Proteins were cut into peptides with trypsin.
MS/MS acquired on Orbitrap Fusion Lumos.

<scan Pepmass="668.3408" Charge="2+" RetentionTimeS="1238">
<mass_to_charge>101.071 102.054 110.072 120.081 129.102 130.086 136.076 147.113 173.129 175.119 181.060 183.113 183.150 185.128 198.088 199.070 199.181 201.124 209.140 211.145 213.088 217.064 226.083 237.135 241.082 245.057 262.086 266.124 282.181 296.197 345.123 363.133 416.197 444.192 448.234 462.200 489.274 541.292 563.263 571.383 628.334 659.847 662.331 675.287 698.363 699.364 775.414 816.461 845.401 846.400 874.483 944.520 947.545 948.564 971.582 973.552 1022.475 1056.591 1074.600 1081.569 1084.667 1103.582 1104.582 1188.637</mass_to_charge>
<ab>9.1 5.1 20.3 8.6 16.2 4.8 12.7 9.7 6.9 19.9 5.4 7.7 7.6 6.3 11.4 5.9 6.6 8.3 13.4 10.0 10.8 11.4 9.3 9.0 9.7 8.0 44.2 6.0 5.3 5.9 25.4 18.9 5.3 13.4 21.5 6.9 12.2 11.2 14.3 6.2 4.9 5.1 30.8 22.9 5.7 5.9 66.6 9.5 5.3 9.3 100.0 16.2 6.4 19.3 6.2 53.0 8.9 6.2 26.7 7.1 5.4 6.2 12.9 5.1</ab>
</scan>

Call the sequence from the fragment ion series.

Since the precursor at m/z 668.3408 has charge 2+, its neutral mass is 1334.667 Da.

Take water plus a proton (19.018) as the start and read the y series from the C-terminus:
y1 175.119: +156.101 = R
y3 448.234: +273.115 = a gap, perhaps C(+57.02) + L/I, or S + W
y4 563.263: +115.029 = D
y5 662.331: +99.068 = V
y6 775.414: +113.083 = L/I
y7 874.483: +99.069 = V
y8 973.552: +99.069 = V
y9 1074.600: +101.048 = T
y10 1188.637: +114.037 = N
Spacing between the final y ion and MH+: 147.04 = M(+15.99)

b ions in order from the N-terminus, measured from a proton (1.007):
b2 262.086: +261.079 = a gap, perhaps C(+57.02) + T, or M(+15.99) + N
b3 363.133: +101.047 = T
b4 462.200: +99.067 = V

From these steps alone: M(ox)NTVVLVD[273.115]R. Each L may be isoleucine.

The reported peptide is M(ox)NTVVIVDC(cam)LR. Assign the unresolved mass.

273.115 Da is C(cam)L, whose residues add up to 273.115.
Its calculated mass is 1334.669 Da, and the precursor gives 1334.667.

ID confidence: 99%
Peak identities: 173.129 (internal TV-CO); 175.119 (y1); 183.113 (internal TV-H2O); 198.088 (b2-CH4SO); 201.124 (internal TV); 245.057 (b2-NH3); 262.086 (b2); 345.123 (b3-H2O); 363.133 (b3); 444.192 (b4-H2O); 448.234 (y3); 462.200 (b4); 563.263 (y4); 662.331 (y5); 775.414 (y6); 874.483 (y7); 973.552 (y8); 1056.591 (y9-H2O); 1074.600 (y9); 1188.637 (y10)